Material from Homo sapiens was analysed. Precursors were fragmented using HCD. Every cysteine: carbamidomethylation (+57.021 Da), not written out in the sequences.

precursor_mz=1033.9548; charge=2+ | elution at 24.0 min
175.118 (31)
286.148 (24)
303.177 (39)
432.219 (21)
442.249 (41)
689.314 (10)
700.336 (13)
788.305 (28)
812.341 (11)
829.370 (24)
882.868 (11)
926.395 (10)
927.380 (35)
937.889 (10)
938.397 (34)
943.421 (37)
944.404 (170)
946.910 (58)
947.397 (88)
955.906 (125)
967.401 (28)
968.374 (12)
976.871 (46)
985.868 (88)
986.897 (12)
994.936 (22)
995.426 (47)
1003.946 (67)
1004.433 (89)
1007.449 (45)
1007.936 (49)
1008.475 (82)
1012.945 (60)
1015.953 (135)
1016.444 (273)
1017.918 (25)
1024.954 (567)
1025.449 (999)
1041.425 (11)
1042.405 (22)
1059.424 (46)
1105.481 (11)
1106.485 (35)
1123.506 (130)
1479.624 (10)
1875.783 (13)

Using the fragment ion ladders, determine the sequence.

Precursor (2+) at m/z 1033.9548: neutral mass 2065.895 Da.

In the y series, reading runs from the C-terminus and begins at water plus a proton (19.018):
y1 175.118: +156.100 = R
y2 303.177: +128.059 = Q
y3 432.219: +129.042 = E
y5 689.314: +257.095 = a gap that may be C(+57.02) + P, or E + Q (this step gives no order)
y7 1008.475: +319.161 = a gap that may be R + Y (this step gives no order)
y8 1123.506: +115.031 = D
Mass difference, last y ion to MH+: 943.40 = a gap of unknown composition

In the b series, reading runs from the N-terminus and begins at a proton (1.007):
b2 286.148: +285.141 = a gap that may be E + R, or V + W (this step gives no order)
b3 442.249: +156.101 = R
b5 700.336: +258.087 = a gap consistent with E + E
b6 829.370: +129.034 = E
b7 944.404: +115.034 = D
b8 1059.424: +115.020 = D

Putting the steps together: {285.141}R{258.087}EDD{319.161}{257.095}EQR. This is not a full sequence.

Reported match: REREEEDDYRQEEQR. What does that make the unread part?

The gap of 285.141 is RE, calculated 285.144.
The gap of 258.087 is EE, calculated 258.085.
The gap of 319.161 is YR, calculated 319.164.
The gap of 257.095 is QE, calculated 257.101.
Whole peptide: calculated 2065.905 Da, measured 2065.895.

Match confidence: 0.99
Fragment matches: 175.118 (y1), 286.148 (b2), 303.177 (y2), 432.219 (y3), 442.249 (b3), 689.314 (y5), 700.336 (b5), 812.341 (b6-NH3), 829.370 (b6), 882.868 (b13(2+)), 926.395 (b7-H2O), 927.380 (b7-NH3), 937.889 (b14-H2O(2+)), 938.397 (b14-NH3(2+)), 944.404 (b7), 946.910 (b14(2+)), 947.397 (y14-NH3(2+)), 955.906 (y14(2+)), 1008.475 (y7), 1024.954 (precursor-H2O(2+)), 1025.449 (precursor-NH3(2+)), 1041.425 (b8-H2O), 1042.405 (b8-NH3), 1059.424 (b8), 1105.481 (y8-H2O), 1106.485 (y8-NH3), 1123.506 (y8), 1479.624 (y11-NH3), 1875.783 (b14-NH3)